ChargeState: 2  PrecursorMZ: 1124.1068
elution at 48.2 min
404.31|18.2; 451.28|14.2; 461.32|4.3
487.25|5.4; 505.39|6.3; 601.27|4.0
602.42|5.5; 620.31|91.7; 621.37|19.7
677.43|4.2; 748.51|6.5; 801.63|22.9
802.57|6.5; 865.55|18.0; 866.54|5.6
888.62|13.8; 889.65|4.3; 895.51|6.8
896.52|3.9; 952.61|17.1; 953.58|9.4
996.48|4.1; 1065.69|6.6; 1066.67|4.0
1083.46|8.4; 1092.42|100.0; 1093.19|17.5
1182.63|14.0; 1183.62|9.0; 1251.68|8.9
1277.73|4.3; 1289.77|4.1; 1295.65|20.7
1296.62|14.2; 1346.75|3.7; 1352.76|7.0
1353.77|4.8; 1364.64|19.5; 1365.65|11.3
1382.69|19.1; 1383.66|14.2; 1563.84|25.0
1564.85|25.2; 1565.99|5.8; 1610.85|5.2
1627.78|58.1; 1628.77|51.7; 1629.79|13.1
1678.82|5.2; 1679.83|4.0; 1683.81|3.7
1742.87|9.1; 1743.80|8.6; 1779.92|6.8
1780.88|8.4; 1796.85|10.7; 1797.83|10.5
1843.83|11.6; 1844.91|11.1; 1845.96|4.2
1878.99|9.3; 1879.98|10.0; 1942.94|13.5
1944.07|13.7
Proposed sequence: [iTRAQ8plex]-VTN[Deamidated]GAFTGEISP[Oxidation]GMIK[iTRAQ8plex]
Estimated confidence: 80%
Alternatives: [iTRAQ8plex]-VTN[Deamidated]GAFTGEISPGM[Oxidation]IK[iTRAQ8plex] (prob. 20%)
Fragment annotation under the best match: y1 451.28, y5 865.55, y6 952.61, y7 1065.69, y9 1251.68, y10 1352.76, y13 1627.78, y14 1742.87, y15 1843.83, b1 404.31, b2 505.39, b3 620.31, b5 748.51, b6 895.51, b7 996.48, b9 1182.63, b10 1295.65, b11 1382.69, b14 1683.81, b15 1796.85, y13-NH3 1610.85, b2-H2O 487.25, b3-H2O 602.42, b10-H2O 1277.73, b11-H2O 1364.64, b15-NH3 1779.92, b3 13C 621.37, y5 13C 866.54, b6 13C 896.52, y6 13C 953.58, y7 13C 1066.67, b9 13C 1183.62, b10 13C 1296.62, y10 13C 1353.77, b11 13C 1383.66, y13 13C 1628.77, y14 13C 1743.80, b15-NH3 13C 1780.88, b15 13C 1797.83, y15 13C 1844.91

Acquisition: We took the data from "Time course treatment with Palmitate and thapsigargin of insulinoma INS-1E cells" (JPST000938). Taxon: Rattus rattus. Sample conditions: material: INS-1E insulinoma cells; strain: INS-1E. Cleavage enzyme: trypsin. Acquisition: CID on LTQ Orbitrap Velos. MS2 resolution: low (0.5 m/z tolerance).